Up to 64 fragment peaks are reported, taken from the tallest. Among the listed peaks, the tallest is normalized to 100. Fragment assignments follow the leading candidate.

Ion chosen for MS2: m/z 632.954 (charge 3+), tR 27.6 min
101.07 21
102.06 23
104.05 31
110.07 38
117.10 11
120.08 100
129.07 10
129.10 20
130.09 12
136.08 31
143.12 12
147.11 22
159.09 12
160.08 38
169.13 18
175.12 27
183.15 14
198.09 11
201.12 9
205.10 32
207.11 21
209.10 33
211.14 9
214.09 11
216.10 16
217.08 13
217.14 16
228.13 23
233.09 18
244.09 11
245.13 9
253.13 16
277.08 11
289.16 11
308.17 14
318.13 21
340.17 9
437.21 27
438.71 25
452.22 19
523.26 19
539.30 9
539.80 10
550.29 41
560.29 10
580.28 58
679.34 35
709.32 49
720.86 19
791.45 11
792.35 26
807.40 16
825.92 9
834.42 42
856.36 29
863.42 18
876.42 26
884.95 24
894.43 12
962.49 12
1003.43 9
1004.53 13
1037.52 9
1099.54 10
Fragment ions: {"y1 +R": 175.12, "y2 +N": 289.16, "y3 +Y": 452.22, "y4 +A": 523.26, "y5 +G": 580.28, "y6 +E": 709.32, "y7 +M[+15.9949]": 856.36, "y8 +F": 1003.43, "b2 +HA": 209.10, "b3 +V": 308.17, "b4 +E": 437.21, "b5 +L": 550.29, "b6 +E": 679.34, "b6++": 340.17, "b7 +Q": 807.40, "b8 +S": 894.43, "b8-H2O": 876.42, "b8-H2O++": 438.71, "int GA": 129.07, "int QS-H2O": 198.09, "int QS": 216.10, "int M[+15.9949]E": 277.08, "imm(Q)": 101.07, "imm(E)": 102.06, "imm(M)": 104.05, "imm(H)": 110.07, "imm(F)": 120.08, "imm(Y)": 136.08}
Match: HAVELEQSFM[+15.9949]EGAYNR
Assignment confidence: very high
Other possibilities: nothing close
Mods: oxidation on M10 | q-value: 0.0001 | Precursor neutral mass: 1895.840 Da

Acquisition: Species: Arabidopsis thaliana. Conditions of this sample: material: anthers; time: flower stage 12-15; genotype: QQS overexpression (35S:QQS-Flag); extract: anti-FLAG immunoprecipitation. Proteins were cut into peptides with trypsin. Acquisition details: instrument LTQ, fragmentation HCD.